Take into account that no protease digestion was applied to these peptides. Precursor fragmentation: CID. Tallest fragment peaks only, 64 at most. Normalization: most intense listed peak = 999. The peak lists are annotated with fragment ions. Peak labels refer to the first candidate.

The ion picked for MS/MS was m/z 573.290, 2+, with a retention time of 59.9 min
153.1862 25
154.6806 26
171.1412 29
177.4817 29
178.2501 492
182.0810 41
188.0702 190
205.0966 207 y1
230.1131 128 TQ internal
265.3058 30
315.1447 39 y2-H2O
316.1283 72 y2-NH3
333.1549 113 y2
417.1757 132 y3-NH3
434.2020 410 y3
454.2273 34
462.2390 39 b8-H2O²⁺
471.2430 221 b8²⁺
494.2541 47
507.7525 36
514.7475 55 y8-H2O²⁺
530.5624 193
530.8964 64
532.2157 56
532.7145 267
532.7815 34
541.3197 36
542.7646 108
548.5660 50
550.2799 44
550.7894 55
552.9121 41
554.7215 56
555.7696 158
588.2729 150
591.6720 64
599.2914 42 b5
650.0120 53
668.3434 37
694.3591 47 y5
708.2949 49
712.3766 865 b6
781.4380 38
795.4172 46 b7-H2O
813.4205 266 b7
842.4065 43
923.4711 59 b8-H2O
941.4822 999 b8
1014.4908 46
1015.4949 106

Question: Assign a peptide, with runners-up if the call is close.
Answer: VTNHFITQW (99%)

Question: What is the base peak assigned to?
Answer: That's b8 at m/z 941.4822, in other words the first 8 residues (VTNHFITQ), charge 1+.

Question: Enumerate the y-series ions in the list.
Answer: y1, y2, y3 and y5.

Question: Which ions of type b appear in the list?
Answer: b5, b6, b7 and b8.

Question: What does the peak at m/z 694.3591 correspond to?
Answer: That peak, m/z 694.3591, is y5: the last 5 residues (FITQW), charge 1+.